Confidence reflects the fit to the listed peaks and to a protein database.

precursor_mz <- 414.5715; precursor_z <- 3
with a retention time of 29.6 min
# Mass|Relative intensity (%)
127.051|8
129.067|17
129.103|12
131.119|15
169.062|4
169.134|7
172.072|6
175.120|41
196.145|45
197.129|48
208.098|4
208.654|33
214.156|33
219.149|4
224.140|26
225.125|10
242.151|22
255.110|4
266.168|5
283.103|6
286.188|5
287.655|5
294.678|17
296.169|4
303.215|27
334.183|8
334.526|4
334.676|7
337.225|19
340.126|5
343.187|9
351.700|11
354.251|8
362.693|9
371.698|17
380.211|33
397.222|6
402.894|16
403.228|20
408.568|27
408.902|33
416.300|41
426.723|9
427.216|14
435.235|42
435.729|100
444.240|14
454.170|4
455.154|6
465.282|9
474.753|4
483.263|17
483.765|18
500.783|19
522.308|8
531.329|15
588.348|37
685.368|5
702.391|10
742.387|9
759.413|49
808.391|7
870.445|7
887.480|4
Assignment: QILQGNGDLKR
Estimated probability: 0.99
Lower-ranked matches: none close
PTMs: none
Precursor mass error: +3.1 ppm
Intensity explained: 69%
Bond coverage: 9 of 10
Observed mass: 1240.693 Da
Ion assignments: 435.729 is y8-NH3++ | 759.413 is y7 | 435.235 is y8-H2O++ | 416.300 is y3 | 175.120 is y1 | 588.348 is y5 | 214.156 is a2 | 380.211 is y7++ | 208.654 is y3++ | 408.902 is parent-H2O+++ 13C | 408.568 is parent-H2O+++ | 303.215 is y2 | 224.140 is b2-H2O | 242.151 is b2 | 500.783 is y9++ | 337.225 is b3-H2O | 294.678 is y5++ | 371.698 is y7-NH3++ | 531.329 is y4 | 444.240 is y8++ | 351.700 is y6++ | 225.125 is b2-NH3 | 702.391 is y6 | 742.387 is y7-NH3 | 343.187 is y6-NH3++ | 465.282 is b4-H2O | 522.308 is b5-H2O | 870.445 is y8-NH3 | 808.391 is b8-H2O | 172.072 is int(GN) | 266.168 is y4++ | 286.188 is y2-NH3 | 685.368 is y6-NH3 | 887.480 is y8

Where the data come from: Sample organism: Homo sapiens. Fragmented by HCD.